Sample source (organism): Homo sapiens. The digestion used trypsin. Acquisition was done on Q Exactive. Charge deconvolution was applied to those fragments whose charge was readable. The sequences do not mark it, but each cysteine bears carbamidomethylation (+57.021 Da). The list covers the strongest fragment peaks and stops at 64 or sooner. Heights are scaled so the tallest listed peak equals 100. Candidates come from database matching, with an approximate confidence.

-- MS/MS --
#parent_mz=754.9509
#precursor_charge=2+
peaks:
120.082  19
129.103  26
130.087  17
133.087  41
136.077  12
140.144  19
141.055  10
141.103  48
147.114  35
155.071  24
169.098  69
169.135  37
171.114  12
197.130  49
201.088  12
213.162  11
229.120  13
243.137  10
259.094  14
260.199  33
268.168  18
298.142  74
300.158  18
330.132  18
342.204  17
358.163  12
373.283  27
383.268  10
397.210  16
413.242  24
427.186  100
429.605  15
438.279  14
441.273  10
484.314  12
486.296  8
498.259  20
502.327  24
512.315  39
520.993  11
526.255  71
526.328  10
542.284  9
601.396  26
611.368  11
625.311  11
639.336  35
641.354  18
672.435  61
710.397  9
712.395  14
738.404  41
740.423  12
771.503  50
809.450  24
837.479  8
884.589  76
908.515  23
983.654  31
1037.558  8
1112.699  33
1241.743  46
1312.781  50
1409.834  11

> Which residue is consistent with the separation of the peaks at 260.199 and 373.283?
The peaks are 113.084 apart, matching leucine or isoleucine (L/I) with residue mass 113.084.

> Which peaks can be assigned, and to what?
427.186 is internal-PAEE, 884.589 is y8+, 298.142 is internal-PAE, 526.255 is b5+, 169.098 is internal-PA, 672.435 is y6+, 771.503 is y7+, 1312.781 is y12+, 197.130 is b2+, 141.103 is internal-PA-CO, 1241.743 is y11+, 738.404 is b7+, 169.135 is a2+, 147.114 is y1+, 639.336 is internal-PAEEVL, 260.199 is y2+, 1112.699 is y10+, 983.654 is y9+, 373.283 is y3+, 601.396 is y5+, 129.103 is y1-H2O+, 413.242 is internal-AVEL, 502.327 is y4+, 908.515 is b9+, 498.259 is a5+, 330.132 is internal-AEE, 300.158 is internal-AVE, 268.168 is b3+, 342.204 is internal-EVL, 130.087 is y1-NH3+, 397.210 is b4+, 259.094 is internal-EE, 229.120 is internal-EV, 171.114 is internal-VA, 484.314 is y4-H2O+, 358.163 is internal-EEV, 201.088 is internal-AE, 1409.834 is y13+, 213.162 is internal-VL, 441.273 is internal-EVLV, 383.268 is internal-VLVA, 243.137 is internal-EL, 837.479 is b8+

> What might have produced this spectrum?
{"VPAEEVLVAVELLK": "99%"}

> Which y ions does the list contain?
y1, y2, y3, y4, y5, y6, y7, y8, y9, y10, y11, y12 and y13.

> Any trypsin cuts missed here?
Zero missed sites.